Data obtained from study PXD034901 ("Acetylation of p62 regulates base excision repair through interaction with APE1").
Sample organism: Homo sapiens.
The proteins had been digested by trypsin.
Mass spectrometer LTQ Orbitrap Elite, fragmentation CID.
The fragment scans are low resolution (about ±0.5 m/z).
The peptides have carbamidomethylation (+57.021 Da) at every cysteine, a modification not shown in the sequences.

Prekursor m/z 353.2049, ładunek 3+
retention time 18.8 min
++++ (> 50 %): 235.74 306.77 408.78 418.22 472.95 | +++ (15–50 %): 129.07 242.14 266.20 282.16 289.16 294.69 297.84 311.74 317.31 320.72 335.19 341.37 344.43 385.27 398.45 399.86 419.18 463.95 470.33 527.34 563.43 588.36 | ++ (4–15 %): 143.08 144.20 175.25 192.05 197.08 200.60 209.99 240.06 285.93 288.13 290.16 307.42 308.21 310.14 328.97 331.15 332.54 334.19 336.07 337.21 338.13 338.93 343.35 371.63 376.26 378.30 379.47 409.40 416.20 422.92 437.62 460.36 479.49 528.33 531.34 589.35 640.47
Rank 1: LQGVEEVKR
Confidence: possible
Not ruled out: IKEGVENLR (unlikely)
The fragments do not clearly separate these candidates.
Precursor neutral mass: 1056.593 Da
Peak labels, assuming the first:
| m/z | ion |
|---|---|
| 175.25 | y1 |
| 242.14 | b2 |
| 266.20 | y4++ |
| 282.16 | b3-NH3 |
| 378.30 | b7++ |
| 385.27 | y3-NH3 |
| 398.45 | b4 |
| 408.78 | y7++ |
| 472.95 | y8++ |
| 527.34 | b5 |
| 528.33 | b5 isotope |
| 531.34 | y4 |